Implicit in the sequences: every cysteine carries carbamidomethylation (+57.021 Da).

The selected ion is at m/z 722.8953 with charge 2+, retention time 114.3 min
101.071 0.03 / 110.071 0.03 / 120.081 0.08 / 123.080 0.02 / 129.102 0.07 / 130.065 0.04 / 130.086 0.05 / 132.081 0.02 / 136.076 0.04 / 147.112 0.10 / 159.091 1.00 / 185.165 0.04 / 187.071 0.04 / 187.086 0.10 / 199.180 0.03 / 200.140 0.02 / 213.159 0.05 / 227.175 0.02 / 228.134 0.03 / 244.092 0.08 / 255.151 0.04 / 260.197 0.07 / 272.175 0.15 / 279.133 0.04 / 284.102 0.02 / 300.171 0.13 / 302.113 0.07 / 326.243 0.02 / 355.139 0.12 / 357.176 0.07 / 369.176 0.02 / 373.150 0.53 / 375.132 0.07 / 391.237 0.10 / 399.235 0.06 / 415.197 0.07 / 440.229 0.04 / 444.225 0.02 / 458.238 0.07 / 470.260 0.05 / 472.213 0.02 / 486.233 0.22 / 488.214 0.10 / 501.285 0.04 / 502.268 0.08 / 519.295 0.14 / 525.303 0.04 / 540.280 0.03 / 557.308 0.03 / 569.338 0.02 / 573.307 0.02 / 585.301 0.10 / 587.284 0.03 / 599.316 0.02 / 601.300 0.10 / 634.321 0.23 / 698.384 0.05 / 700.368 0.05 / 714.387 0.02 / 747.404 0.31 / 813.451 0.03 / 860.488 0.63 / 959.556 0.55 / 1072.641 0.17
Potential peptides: {"ADWLVLIDQMLK": 0.99}
Formula: C67H109N15O18S | Monoisotopic mass: 1443.7796 Da | Precursor mass error: -2.4 ppm | Share of listed intensity explained: 86% | Cleavages seen: 10 of 11 | Protein match: Utrophin (UTRN, P46939) | Protein positions: 2239-2250 | Organism: Homo sapiens | Precursor neutral mass: 1443.776 Da | Residues whose order the peaks leave open: A1-D2
Interpreted peaks: y1 147.112 | y2 260.197 | y3 391.237 | y4 519.295 | y5 634.321 | y6 747.404 | y7 860.488 | y8 959.556 | y9 1072.641 | b2 187.071 | b3 373.150 | b4 486.233 | b5 585.301 | b6 698.384 | y1-H2O 129.102 | y1-NH3 130.086 | y4-H2O 501.285 | y4-NH3 502.268 | b3-H2O 355.139 | a4 458.238 | a5 557.308 | precursor-NH3^2 714.387 | int. LV-CO 185.165 | int. LI-CO 199.180 | int. LV 213.159 | int. LI 227.175 | int. DQ 244.092 | int. WL-CO 272.175 | int. WL 300.171 | int. DW 302.113 | int. LVL 326.243 | int. IDQ 357.176 | int. DQM 375.132 | int. WLV 399.235 | int. DWL 415.197 | int. LIDQ 470.260 | int. IDQM 488.214 | immonium Q 101.071 | immonium W 159.091

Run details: Sample source (organism): Homo sapiens. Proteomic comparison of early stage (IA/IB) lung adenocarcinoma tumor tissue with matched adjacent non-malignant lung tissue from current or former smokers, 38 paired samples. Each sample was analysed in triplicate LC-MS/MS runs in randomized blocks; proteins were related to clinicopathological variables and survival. Recorded for this sample: material: lung tissue; clinical group: adjacent non-malignant lung tissue; method: nanoLC-MS/MS, Q Exactive Plus, data-dependent, label-free. Ions fragmented via HCD.